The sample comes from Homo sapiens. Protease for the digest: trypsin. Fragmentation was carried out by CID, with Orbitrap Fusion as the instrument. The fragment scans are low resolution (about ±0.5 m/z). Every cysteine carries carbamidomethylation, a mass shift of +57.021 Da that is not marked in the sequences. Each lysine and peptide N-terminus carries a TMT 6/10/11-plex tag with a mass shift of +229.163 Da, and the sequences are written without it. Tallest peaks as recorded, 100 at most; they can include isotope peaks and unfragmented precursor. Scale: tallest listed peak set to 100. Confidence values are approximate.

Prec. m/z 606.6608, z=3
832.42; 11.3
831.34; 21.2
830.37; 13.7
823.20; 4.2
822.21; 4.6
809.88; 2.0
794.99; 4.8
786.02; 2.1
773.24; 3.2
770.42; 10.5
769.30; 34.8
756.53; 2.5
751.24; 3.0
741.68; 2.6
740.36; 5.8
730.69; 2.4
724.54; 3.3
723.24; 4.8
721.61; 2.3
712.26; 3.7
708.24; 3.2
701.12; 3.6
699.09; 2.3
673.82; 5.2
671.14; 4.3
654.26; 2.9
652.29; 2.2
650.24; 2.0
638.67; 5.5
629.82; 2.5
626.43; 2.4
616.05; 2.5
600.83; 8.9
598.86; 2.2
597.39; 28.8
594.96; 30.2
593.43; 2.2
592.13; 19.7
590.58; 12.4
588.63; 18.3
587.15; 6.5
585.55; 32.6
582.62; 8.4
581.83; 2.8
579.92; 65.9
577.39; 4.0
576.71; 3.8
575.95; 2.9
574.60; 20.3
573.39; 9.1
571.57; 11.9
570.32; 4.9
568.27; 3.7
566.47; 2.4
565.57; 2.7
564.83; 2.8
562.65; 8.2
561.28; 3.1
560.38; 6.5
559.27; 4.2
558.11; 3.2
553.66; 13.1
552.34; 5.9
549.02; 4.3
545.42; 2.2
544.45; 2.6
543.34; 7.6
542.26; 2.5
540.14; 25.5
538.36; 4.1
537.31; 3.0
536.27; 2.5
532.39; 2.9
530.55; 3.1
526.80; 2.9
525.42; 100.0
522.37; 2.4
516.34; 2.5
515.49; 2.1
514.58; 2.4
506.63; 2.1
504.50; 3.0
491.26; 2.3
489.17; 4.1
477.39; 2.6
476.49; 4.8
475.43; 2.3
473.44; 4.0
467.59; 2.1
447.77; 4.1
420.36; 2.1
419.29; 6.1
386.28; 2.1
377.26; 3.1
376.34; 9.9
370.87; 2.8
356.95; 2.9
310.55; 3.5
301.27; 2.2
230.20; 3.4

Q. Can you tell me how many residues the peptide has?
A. 15 residues in total.

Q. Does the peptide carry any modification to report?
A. No modification to report.

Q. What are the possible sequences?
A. REPGAPPDPETPAVR
Conf.: 85%

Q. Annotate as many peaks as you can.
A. {"543.34": "y5", "769.30": "y7", "540.14": "y10^2", "386.28": "b1", "740.36": "b5", "525.42": "b8^2", "376.34": "y7-H2O^2", "594.96": "y12-H2O^2", "600.83": "p-H2O^3", "544.45": "y5 isotope", "770.42": "y7 isotope"}

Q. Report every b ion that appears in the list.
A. b1, b5 and b8.

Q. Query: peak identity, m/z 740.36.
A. The peak at m/z 740.36 belongs to b5, i.e. the first 5 residues (REPGA), charge 1+.

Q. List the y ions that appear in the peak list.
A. y5, y7 and y10.

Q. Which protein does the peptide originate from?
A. Rho guanine nucleotide exchange factor 10 (ARHGEF10, O15013), residues 970 to 984.